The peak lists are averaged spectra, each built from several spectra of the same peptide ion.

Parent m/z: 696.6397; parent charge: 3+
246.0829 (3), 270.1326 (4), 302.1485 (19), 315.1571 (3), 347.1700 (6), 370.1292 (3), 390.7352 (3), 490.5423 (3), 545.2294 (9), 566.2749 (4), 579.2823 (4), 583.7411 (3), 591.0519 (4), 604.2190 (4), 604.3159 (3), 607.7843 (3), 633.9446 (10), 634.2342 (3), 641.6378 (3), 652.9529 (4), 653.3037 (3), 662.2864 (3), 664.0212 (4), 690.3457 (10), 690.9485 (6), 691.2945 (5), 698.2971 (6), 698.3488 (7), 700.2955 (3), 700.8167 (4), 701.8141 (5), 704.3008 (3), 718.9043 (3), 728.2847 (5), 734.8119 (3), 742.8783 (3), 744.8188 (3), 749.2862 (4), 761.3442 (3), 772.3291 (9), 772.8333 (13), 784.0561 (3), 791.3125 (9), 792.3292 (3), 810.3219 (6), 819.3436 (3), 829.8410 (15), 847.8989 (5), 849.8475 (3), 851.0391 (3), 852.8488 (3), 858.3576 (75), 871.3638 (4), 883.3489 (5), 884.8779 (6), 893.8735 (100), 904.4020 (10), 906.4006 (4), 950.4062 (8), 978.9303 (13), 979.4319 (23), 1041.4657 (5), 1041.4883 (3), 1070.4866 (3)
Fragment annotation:
  347.1700 y3 +N(+0.98)GR
  704.3008 y6 +NNE
  791.3125 y7 +S
  904.4020 y8 +L
  1041.4657 y9 +H
  700.2955 y13^2+
  772.3291 y15^2+ +GS
  829.8410 y16^2+ +D
  858.3576 y17^2+ +G
  893.8735 y18^2+ +A
  950.4062 y19^2+ +L
  633.9446 y19^3+
  978.9303 y20^2+ +G
  652.9529 y20^3+
  302.1485 b3 +MGL
  545.2294 b6 +AGD
  871.3638 b18^2+
  691.2945 y13-H2O^2+
  734.8119 y14-H2O^2+
  849.8475 y17-NH3^2+
  884.8779 y18-H2O^2+
  583.7411 b13-H2O^2+
  690.9485 precursor-NH3^3+
  315.1571 LSN internal
  772.8333 y15^2+ isotope
  792.3292 y7 isotope
  979.4319 y20^2+ isotope
Sequences that fit:
- MGLAGDGSADTAHLSNNEN(+0.98)GR - 0.95
Theoretical neutral mass: 2086.8974 Da
Residues the ladder does not order: G7-S8, A9-A12, N16-E18, N19-R21

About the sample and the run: Material from Zea mays was analysed. MS/MS fragmentation: CID.